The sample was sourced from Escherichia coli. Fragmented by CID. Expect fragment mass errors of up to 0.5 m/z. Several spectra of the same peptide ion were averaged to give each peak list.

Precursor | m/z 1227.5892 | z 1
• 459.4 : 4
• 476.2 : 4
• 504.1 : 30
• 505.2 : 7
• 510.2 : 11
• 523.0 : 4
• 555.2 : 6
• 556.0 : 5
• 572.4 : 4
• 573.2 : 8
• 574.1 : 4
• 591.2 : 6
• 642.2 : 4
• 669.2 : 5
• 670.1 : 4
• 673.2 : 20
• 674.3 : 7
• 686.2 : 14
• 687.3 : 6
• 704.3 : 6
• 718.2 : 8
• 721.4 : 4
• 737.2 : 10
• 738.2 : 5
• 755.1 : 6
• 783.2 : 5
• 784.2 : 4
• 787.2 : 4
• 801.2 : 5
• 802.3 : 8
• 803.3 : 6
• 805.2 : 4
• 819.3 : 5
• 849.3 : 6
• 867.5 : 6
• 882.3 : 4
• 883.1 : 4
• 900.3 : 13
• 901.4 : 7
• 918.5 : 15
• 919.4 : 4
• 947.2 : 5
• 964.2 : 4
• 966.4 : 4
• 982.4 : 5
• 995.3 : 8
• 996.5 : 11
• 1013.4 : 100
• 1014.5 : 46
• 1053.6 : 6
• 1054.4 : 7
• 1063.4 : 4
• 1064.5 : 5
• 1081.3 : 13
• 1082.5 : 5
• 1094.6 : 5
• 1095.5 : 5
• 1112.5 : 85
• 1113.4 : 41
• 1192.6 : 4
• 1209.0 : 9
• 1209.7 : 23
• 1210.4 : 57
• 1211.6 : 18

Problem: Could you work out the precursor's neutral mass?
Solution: The calculation (m/z − 1.00728) × 1 returns 1226.582 Da.

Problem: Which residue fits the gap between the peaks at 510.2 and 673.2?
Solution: Peak-to-peak difference 163.0; matches tyrosine (Y), residue mass 163.1.

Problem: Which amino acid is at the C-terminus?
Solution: Lysine, i.e. K.

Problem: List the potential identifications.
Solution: DVPNEYSIYK - very high, 99%

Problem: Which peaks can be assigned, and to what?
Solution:
  1013.4 y8
  1112.5 y9
  1210.4 precursor-NH3
  1014.5 y8 M+1
  1113.4 y9 M+1
  673.2 y5
  900.3 b8-H2O
  1081.3 b9
  510.2 y4
  802.3 y6
  901.4 b8-H2O M+1
  674.3 y5 M+1
  1082.5 b9 M+1
  1063.4 b9-H2O

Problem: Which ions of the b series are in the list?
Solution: b9.

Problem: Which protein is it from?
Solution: D-alanyl-D-alanine carboxypeptidase DacA (dacA, P0AEB2), residues 204 to 213.